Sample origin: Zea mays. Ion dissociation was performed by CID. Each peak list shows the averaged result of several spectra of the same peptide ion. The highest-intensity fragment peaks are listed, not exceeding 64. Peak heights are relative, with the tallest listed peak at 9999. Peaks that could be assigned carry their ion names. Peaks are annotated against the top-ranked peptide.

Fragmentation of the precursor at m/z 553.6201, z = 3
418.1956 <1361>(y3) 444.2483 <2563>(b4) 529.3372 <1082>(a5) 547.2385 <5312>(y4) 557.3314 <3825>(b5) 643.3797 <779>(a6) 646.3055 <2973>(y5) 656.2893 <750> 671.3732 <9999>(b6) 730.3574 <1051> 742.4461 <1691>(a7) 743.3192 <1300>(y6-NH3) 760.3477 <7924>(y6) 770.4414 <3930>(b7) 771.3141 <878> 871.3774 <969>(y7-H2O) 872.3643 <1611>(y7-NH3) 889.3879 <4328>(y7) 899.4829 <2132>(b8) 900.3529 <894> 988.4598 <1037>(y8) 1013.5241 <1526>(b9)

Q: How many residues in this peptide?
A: Residues: 14.

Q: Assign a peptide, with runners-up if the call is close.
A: RLSSINVENVEENR [99%]

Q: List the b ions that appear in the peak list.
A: b4, b5, b6, b7, b8 and b9.

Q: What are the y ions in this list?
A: y3, y4, y5, y6, y7 and y8.